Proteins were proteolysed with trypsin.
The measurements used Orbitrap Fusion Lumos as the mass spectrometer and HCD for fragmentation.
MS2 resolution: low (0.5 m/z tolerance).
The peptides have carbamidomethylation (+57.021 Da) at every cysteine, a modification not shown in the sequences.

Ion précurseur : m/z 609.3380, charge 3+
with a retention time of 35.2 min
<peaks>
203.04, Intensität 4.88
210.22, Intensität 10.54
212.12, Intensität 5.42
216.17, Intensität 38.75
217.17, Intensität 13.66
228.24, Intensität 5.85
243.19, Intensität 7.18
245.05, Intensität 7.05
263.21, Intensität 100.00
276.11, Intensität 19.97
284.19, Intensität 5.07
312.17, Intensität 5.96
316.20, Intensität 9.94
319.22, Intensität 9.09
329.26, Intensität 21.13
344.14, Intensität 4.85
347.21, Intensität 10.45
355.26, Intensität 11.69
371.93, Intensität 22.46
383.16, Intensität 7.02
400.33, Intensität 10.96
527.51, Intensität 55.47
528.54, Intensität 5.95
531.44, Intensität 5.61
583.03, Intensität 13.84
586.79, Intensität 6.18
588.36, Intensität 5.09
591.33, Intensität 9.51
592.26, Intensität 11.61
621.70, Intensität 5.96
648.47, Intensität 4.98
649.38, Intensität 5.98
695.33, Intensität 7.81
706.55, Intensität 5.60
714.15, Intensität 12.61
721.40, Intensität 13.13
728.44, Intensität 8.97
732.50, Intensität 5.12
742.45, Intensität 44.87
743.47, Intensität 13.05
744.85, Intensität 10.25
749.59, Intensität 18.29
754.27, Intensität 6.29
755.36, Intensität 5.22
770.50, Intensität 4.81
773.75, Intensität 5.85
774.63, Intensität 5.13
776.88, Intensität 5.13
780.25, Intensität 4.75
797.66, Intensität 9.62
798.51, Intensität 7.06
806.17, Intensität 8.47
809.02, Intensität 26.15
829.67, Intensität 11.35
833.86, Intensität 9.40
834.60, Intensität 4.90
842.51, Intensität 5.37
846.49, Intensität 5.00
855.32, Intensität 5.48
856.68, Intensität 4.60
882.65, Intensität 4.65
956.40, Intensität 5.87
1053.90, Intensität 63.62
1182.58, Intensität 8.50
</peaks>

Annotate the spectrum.
y4 588.36, y6 742.45, y6^2 371.93, y9^2 527.51, y10 1182.58, y10^2 592.26, y11^2 648.47, y12^2 714.15, y13^2 749.59, y14^2 806.17, b2 216.17, b3 329.26, b4 400.33, b5 531.44, b11^2 591.33, b14^2 776.88, b3-17 312.17, b4-17 383.16, y6 M+1 743.47

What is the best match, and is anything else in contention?
TNLAMLEPTLPGWKVR, 0.99

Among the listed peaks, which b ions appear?
b2, b3, b4, b5, b11 and b14.